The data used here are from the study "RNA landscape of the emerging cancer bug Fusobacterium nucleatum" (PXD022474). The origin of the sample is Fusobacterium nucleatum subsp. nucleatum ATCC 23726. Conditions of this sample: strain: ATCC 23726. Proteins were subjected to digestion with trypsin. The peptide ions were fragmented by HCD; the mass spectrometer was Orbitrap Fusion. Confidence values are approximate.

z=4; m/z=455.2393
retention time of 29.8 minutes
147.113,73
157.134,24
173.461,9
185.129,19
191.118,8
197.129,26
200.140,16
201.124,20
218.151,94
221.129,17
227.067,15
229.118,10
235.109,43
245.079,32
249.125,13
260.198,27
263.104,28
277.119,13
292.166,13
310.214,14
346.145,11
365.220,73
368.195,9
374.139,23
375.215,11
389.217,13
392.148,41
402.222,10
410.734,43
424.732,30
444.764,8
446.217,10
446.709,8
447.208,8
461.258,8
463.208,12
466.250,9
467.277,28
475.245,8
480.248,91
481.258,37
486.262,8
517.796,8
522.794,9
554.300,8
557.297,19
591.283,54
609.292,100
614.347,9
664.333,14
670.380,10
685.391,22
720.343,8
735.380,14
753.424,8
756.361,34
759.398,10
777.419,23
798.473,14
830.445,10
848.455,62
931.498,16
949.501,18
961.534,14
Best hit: YKKEDLALTFEDFAK
Conf.: firm, 99%
Mods: none
Elemental formula: C85H128N18O26
Theoretical neutral mass: 1816.9247 Da
Intensity explained: 69%
Order taken from the database: Y1-K2, K3-D5
Fragment ions:
m/z 147.113: y1
m/z 157.134: LA-CO internal
m/z 185.129: LA internal
m/z 200.140: y2-H2O
m/z 201.124: y2-NH3
m/z 218.151: y2
m/z 221.129: TF-CO internal
m/z 227.067: ED-H2O internal
m/z 229.118: DL internal
m/z 235.109: DF-CO internal
m/z 245.079: ED internal
m/z 249.125: TF internal
m/z 263.104: DF internal
m/z 277.119: FE internal
m/z 292.166: b2
m/z 365.220: y3
m/z 374.139: FED-H2O internal
m/z 389.217: b6++
m/z 392.148: FED internal
m/z 424.732: b7++
m/z 480.248: y4
m/z 486.262: KEDL internal
m/z 522.794: b9-H2O++
m/z 591.283: y5-H2O
m/z 609.292: y5
m/z 664.333: b5
m/z 756.361: y6
m/z 777.419: b6
m/z 830.445: b7-H2O
m/z 848.455: b7
m/z 961.534: b8